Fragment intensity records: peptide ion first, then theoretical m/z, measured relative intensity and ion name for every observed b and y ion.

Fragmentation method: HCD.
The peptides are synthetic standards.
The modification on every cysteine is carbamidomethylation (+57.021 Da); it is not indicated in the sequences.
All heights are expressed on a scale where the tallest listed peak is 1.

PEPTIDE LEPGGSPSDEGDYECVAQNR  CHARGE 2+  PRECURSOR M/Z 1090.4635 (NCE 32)
(1937.793; 0.02) y18
(1840.740; 0.02) y17
(1783.719; 0.02) y16
(1726.697; 0.02) y15
(1639.665; 0.31) y14
(1542.613; 0.07) y13
(1455.580; 0.05) y12
(1340.554; 0.17) y11
(1211.511; 0.21) y10
(1154.490; 0.05) y9
(1039.463; 0.20) y8
(1033.921; 0.01) y19²⁺
(969.416; 1.00) b10
(969.400; 1.00) y18²⁺
(920.874; 0.01) y17²⁺
(892.363; 0.01) y16²⁺
(876.399; 0.10) y7
(863.852; 0.03) y15²⁺
(820.336; 0.28) y14²⁺
(747.357; 0.14) y6
(587.326; 0.06) y5
(541.262; 0.03) b6
(488.258; 0.19) y4
(417.220; 0.08) y3
(289.162; 0.06) y2
(243.134; 0.04) b2
(175.119; 0.04) y1

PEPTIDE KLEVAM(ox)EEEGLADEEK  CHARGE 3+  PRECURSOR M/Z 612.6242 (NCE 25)
(1148.495; 0.04) y10
(1132.519; 0.25) b10
(1075.498; 0.08) b9
(1019.453; 0.13) y9
(946.455; 0.32) b8
(890.410; 0.69) y8
(817.412; 0.38) b7
(761.368; 1.00) y7
(704.346; 0.25) y6
(688.370; 0.29) b6
(683.788; 0.03) y12²⁺
(648.269; 0.03) y11²⁺
(623.305; 0.04) b11²⁺
(591.262; 0.93) y5
(566.763; 0.17) b10²⁺
(541.334; 0.33) b5
(538.252; 0.16) b9²⁺
(520.225; 0.30) y4
(473.731; 0.21) b8²⁺
(470.297; 0.28) b4
(409.210; 0.17) b7²⁺
(405.198; 0.02) y3
(381.187; 0.07) y7²⁺
(371.229; 0.13) b3
(352.677; 0.03) y6²⁺
(344.689; 0.15) b6²⁺
(296.135; 0.04) y5²⁺
(276.155; 0.09) y2
(242.186; 0.02) b2
(147.113; 0.09) y1

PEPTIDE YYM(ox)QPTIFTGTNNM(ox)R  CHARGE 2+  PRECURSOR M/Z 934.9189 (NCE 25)
(1542.704; 0.02) y13
(1433.641; 0.01) b12
(1395.669; 0.18) y12
(1319.598; 0.01) b11
(1267.610; 1.00) y11
(1218.550; 0.01) b10
(1170.557; 0.08) y10
(1161.529; 0.03) b9
(1069.510; 0.10) y9
(1060.481; 0.07) b8
(956.425; 0.72) y8
(913.412; 0.18) b7
(853.387; 0.08) y14²⁺
(809.357; 0.36) y7
(800.328; 0.06) b6
(771.856; 0.33) y13²⁺
(708.309; 0.27) y6
(699.281; 0.04) b5
(698.338; 0.08) y12²⁺
(651.288; 0.06) y5
(634.309; 0.17) y11²⁺
(602.228; 0.59) b4
(585.782; 0.01) y10²⁺
(550.240; 0.08) y4
(478.716; 0.01) y8²⁺
(474.169; 0.57) b3
(436.197; 0.05) y3
(327.134; 0.13) b2
(322.154; 0.03) y2
(175.119; 0.04) y1

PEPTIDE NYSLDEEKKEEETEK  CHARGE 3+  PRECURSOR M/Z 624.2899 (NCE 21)
(892.426; 0.01) y7
(878.910; 0.06) y14²⁺
(862.878; 0.01) b14²⁺
(851.342; 0.01) b7
(797.378; 1.00) y13²⁺
(764.331; 0.01) y6
(753.862; 0.13) y12²⁺
(747.833; 0.01) b12²⁺
(722.299; 0.01) b6
(697.320; 0.07) y11²⁺
(683.312; 0.01) b11²⁺
(639.807; 0.04) y10²⁺
(635.288; 0.01) y5
(593.257; 0.01) b5
(575.285; 0.01) y9²⁺
(554.269; 0.01) b9²⁺
(510.764; 0.03) y8²⁺
(506.246; 0.01) y4
(478.230; 0.01) b4
(446.717; 0.01) y7²⁺
(377.203; 0.01) y3
(365.146; 0.02) b3
(278.114; 0.24) b2
(276.155; 0.01) y2
(147.113; 0.01) y1

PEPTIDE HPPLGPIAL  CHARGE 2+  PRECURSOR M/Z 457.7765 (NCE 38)
(783.451; 0.06) b8
(712.414; 0.24) b7
(599.330; 0.05) b6
(502.277; 1.00) b5
(445.256; 0.04) b4
(332.172; 0.02) b3
(300.169; 0.07) b6²⁺
(251.642; 0.02) b5²⁺
(235.119; 0.29) b2
(203.139; 0.33) y2
(132.102; 0.62) y1

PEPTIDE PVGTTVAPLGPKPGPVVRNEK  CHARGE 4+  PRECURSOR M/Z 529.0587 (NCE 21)
(995.563; 0.01) y9
(880.015; 0.04) y17²⁺
(829.491; 0.04) y16²⁺
(779.957; 0.15) y15²⁺
(744.438; 0.36) y14²⁺
(744.436; 0.36) y6
(695.912; 0.04) y13²⁺
(672.725; 0.11) y20³⁺
(656.374; 0.04) b20³⁺
(639.702; 1.00) y19³⁺
(639.370; 0.11) y12²⁺
(626.351; 0.08) b7
(620.695; 0.10) y18³⁺
(610.859; 0.06) y11²⁺
(587.012; 0.23) y17³⁺
(555.314; 0.10) b6
(553.330; 0.14) y16³⁺
(520.307; 0.24) y15³⁺
(498.285; 0.03) y9²⁺
(496.628; 0.45) y14³⁺
(456.245; 0.07) b5
(426.582; 0.04) y12³⁺
(407.575; 0.01) y11³⁺
(355.198; 0.11) b4
(254.150; 0.07) b3
(197.128; 0.62) b2
(147.113; 0.03) y1